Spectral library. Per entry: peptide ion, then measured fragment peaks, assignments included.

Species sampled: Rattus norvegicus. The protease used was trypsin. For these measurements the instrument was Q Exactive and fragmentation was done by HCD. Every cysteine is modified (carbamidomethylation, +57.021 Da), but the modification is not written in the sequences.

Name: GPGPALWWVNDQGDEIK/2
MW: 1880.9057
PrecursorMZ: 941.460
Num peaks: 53
147.112 244 y1
155.082 178 b2
159.091 131 immonium W
169.097 134 PA internal
175.118 175
183.150 130
185.093 102
186.401 77
212.103 131 b3
215.138 120
223.152 92
226.119 200 GPA internal
227.106 84
228.134 115
251.151 147
260.196 194 y2
269.163 89
282.181 110 PAL internal
294.183 114
295.182 82
300.783 86
300.817 119
311.209 106
323.170 202 PGPA internal
371.231 88 y3-H2O
380.193 356 b5
387.698 97
389.240 94 y3
436.256 89 PGPAL internal
465.280 340 a6
475.267 424 b6-H2O
493.280 432 b6
494.272 97
573.410 85
643.305 90
661.344 223 b7-H2O
679.351 317 b7
689.341 291 y6
732.344 90
733.359 91
901.388 94 y8-NH3
918.416 491 y8
923.944 97
1017.489 468 y9
1090.508 129
1117.510 99
1203.563 915 y10
1204.583 400
1250.561 98
1364.628 125
1389.638 999 y11
1502.704 239 y12
1727.774 127
Assignment confidence: near certain

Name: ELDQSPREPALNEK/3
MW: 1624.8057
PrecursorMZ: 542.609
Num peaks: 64
141.066 144
143.118 293
147.113 275 y1
157.133 161
169.133 119
175.119 374
181.109 95
185.129 125
187.072 128
192.076 125
197.129 999
201.124 127
209.103 589
214.045 98
215.139 445 a2
216.098 61
223.156 73
225.124 255 b2-H2O
226.082 96
228.133 103
229.117 70
240.135 102
244.093 205
258.146 205 y2-H2O
268.166 85
276.156 135 y2
300.805 79
303.177 127
305.183 104
312.159 66
322.188 198
340.150 190 b3-H2O
357.178 101 LDQ internal
390.198 157 y3
416.262 125
444.220 85
487.299 213
503.280 113 y4
525.245 66
527.289 115 y9^2+
570.805 192 y10^2+
574.319 62 y5
616.341 198
626.316 108 y11-NH3^2+
634.831 82 y11^2+
662.336 74
665.298 178
671.370 95 y6
692.346 198 y12^2+
708.377 141
730.334 78
745.375 112
751.413 78
761.405 93
762.406 213
802.404 165
875.488 210
885.385 82
889.472 110
994.489 105
1014.408 70
1208.566 86
1458.060 68
1605.771 64
Assignment confidence: near certain

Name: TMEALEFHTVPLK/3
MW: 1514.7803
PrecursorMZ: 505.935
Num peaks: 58
141.101 53
147.047 56
147.113 512 y1
153.103 50
155.082 69
157.097 999
157.134 124
159.092 47
171.112 59
173.092 91
173.129 125
175.119 306
183.113 46
183.150 141
185.092 71
185.128 58
185.165 118
199.181 71
201.087 154
201.122 235
205.101 702 a2
209.104 77
211.145 88
213.160 43
219.080 43
219.150 45
223.156 49
227.175 49
233.096 186 b2
243.135 93
244.166 161
247.142 49
260.197 124 y2
261.091 85
272.172 96
272.401 41
296.161 82 EAL-H2O internal
300.812 114
314.174 48 EAL internal
357.250 327 y3
359.492 50
456.318 65 y4
459.256 69
467.237 63
483.855 48
557.362 97 y5
709.331 51
776.392 48
781.414 78
782.398 50
792.373 51
810.367 46
841.510 56
891.436 65
896.366 60
909.450 95
970.543 121 y8
989.573 51
Assignment confidence: near certain

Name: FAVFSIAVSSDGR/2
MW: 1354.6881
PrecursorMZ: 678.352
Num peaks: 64
143.118 88 AV-CO internal
147.113 87
157.134 224 IA-CO internal
158.092 57 y1-NH3
171.112 131 AV internal
173.129 173 SI-CO internal
175.119 247 y1
185.129 187 IA internal
185.165 708
191.118 372 a2
197.129 56
199.180 192
201.124 121 SI internal
213.160 757
219.113 999 b2
219.150 111 VF-CO internal
226.119 57
227.176 95
232.141 373 y2
235.108 85 FS internal
239.174 51
247.145 71 VF internal
273.160 98
284.197 770
300.781 97
300.822 103
314.172 53
318.179 287 b3
334.178 58 VFS internal
369.284 69
387.201 100
397.282 91
399.221 51
401.220 77
405.215 56 AVFS internal
417.222 277
498.293 58
500.281 51
521.232 288 y5
532.245 189
552.293 51
555.803 99
620.299 344 y6
628.321 56
645.328 236
646.341 69
691.337 745 y7
732.403 105
744.399 282
804.422 310 y8
859.423 514
891.453 636 y9
927.554 55
955.541 60
958.493 683
1019.516 62
1020.508 68 y10-H2O
1038.520 757 y10
1071.577 197
1086.474 53
1118.571 55
1137.590 159 y11
1142.613 489
1208.629 62 y12
Assignment confidence: near certain